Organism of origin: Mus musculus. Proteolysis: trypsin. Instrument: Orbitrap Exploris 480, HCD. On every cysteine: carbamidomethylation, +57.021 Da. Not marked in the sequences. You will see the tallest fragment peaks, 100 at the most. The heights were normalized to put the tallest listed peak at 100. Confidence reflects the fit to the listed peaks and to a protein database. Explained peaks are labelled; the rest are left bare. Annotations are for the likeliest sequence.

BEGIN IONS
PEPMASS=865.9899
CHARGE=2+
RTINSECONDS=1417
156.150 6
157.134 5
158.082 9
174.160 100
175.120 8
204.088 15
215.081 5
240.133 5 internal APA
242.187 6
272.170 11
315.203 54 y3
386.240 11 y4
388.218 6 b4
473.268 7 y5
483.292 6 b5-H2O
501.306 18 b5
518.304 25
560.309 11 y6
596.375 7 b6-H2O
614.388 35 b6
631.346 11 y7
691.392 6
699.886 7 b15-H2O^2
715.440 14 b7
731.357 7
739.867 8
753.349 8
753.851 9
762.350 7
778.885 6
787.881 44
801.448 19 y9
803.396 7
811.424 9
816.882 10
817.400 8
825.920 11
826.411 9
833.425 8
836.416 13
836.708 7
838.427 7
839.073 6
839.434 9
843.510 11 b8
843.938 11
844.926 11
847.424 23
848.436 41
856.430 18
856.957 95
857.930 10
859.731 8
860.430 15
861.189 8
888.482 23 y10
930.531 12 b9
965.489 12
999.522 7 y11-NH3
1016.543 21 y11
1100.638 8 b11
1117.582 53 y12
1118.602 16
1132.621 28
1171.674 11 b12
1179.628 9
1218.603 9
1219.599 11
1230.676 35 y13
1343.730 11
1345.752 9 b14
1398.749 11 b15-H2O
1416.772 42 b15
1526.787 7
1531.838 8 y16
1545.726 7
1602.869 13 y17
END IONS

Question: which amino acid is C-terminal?
K, that is, lysine.

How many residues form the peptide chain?
18 amino acid residues.

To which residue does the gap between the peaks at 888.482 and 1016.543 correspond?
Peak-to-peak difference 128.061; matches glutamine (Q), residue mass 128.059.

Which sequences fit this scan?
KATSLLTQSGLASSAPAK
Match probability: 0.99

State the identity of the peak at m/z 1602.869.
What appears at m/z 1602.869 is y17, namely the last 17 residues (ATSLLTQSGLASSAPAK), charge 1+.